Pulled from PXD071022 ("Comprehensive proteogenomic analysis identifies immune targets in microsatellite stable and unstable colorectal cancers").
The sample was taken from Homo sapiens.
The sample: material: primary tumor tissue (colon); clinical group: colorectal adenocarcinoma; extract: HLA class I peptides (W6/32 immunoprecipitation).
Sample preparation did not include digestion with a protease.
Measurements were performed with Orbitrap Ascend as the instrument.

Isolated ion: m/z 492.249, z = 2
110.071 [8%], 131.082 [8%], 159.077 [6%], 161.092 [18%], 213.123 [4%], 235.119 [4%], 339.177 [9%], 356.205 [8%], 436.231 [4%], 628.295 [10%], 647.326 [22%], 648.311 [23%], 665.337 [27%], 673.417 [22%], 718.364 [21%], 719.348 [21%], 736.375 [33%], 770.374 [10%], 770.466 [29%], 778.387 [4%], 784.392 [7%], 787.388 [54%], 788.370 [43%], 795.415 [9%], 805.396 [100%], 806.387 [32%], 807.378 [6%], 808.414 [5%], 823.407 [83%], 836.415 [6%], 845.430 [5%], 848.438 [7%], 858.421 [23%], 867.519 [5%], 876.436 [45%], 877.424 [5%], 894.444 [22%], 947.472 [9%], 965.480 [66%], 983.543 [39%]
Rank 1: QARPPDASAA
Conf.: 99%
Elemental formula: C40H66N14O15
Calculated mass: 982.4832 Da
Intensity explained: 60%
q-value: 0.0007
Taxon: Homo sapiens
Neutral mass: 982.483 Da
Residues whose order the peaks leave open: Q1-A2, P4-D6
Matched peaks: y2 +AA 161.09, y7 628.30, y8 +R 784.39, b3 +QAR 356.21, b6 +PPD 665.34, b7 +A 736.38, b8 +S 823.41, b9 +A 894.44, b3-NH3 339.18, b4-NH3 436.23, b6-H2O 647.33, b6-NH3 648.31, b7-H2O 718.36, b7-NH3 719.35, b8-H2O 805.40, b8-NH3 806.39, b9-H2O 876.44, b9-NH3 877.42, a8 795.42, int. AS-CO 131.08, int. AS 159.08